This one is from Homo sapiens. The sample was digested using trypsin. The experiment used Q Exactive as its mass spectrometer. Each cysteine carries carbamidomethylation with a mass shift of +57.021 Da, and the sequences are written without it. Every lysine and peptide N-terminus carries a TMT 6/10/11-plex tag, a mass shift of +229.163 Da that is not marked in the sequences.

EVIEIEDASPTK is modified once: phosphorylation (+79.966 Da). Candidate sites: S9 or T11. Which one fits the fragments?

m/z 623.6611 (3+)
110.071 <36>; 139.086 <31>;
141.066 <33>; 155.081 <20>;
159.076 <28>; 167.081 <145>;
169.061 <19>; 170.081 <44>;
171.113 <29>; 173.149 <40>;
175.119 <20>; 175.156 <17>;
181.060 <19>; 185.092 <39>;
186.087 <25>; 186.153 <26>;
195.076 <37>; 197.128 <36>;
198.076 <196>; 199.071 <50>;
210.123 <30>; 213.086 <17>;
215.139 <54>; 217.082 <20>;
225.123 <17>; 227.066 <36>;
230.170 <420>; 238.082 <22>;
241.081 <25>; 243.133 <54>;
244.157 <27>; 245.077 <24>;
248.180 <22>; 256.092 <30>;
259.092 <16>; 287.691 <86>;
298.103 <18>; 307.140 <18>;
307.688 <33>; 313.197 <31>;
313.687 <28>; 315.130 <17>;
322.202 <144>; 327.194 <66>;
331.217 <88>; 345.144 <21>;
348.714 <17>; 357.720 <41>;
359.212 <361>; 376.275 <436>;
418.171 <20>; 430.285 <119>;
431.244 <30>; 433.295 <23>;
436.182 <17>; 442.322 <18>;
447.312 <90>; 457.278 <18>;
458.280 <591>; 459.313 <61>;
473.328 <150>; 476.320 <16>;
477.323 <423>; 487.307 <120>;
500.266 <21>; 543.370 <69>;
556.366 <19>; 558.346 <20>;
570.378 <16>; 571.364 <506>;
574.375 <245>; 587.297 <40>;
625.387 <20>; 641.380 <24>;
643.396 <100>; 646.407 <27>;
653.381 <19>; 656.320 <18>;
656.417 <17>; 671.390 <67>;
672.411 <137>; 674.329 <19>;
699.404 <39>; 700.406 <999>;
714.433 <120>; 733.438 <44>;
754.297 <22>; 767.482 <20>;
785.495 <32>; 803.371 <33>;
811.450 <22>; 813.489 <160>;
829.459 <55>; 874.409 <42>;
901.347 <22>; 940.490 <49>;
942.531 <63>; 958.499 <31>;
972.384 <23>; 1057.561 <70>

Modification at S9 explains y3++ at 287.691, y2 at 477.323 and y3 at 574.375; modification at T11 does not. The location is S9: EVIEIEDAS[+79.9663]PTK.

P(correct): 99%
Marked peaks:
ion	m/z
internal-IE-CO	215.139
internal-ED-CO	217.082
internal-IE-H2O	225.123
internal-ED-H2O	227.066
whole tag	230.170
internal-IE	243.133
internal-ED	245.077
y3++	287.691
y4-H3PO4++	322.202
a1	331.217
y5-H3PO4++	357.720
b1	359.212
y1	376.275
a2	430.285
b2	458.280
y2-H2O	459.313
y2	477.323
a3	543.370
y3-H2O	556.366
b3	571.364
y3	574.375
y4-H3PO4	643.396
a4	672.411
b4	700.406
y5-H3PO4	714.433
a5	785.495
b5	813.489
y6-H3PO4	829.459
b6	942.531
y7-H3PO4	958.499
b7	1057.561